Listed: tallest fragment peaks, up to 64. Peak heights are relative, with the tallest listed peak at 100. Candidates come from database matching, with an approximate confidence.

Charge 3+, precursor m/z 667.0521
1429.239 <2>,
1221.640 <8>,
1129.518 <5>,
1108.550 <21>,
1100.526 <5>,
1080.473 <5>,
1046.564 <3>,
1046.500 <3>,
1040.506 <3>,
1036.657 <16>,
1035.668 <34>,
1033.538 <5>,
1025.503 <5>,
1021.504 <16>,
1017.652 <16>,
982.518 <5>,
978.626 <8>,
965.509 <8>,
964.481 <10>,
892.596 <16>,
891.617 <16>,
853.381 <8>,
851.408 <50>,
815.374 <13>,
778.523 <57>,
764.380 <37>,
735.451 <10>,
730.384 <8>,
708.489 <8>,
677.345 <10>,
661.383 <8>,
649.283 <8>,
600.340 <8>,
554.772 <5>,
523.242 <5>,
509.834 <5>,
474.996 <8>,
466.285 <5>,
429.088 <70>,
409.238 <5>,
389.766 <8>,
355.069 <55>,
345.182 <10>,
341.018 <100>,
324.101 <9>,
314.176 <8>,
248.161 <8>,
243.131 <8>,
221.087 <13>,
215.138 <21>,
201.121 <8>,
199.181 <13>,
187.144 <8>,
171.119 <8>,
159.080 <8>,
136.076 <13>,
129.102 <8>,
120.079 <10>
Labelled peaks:
248.161 → y_2 +TK
677.345 → y_6
764.380 → y_7 +S
851.408 → y_8 +S
964.481 → y_9 +I
1021.504 → y_10 +G
1108.550 → y_11 +S
554.772 → y_11(2+)
1221.640 → y_12 +L
778.523 → b_8
389.766 → b_8(2+)
891.617 → b_9 +L
978.626 → b_10 +S
1035.668 → b_11 +G
129.102 → y_1-18
1017.652 → b_11-18
661.383 → parent-17(3+)
Peptide: KGPVLVLALSGISSTNDVTK - 90%
PTMs: none | Formula: C88H155N23O29 | Error: -0.8 ppm | Share of listed intensity explained: 37% | Precursor neutral mass: 1998.134 Da | Order not fixed by the main ion series: K1-A8, T15-V18, T19-K20

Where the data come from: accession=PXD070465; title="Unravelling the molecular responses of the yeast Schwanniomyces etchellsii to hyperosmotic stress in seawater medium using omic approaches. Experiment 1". Peptides were produced with trypsin as the protease. Acquisition was done on TripleTOF 6600+.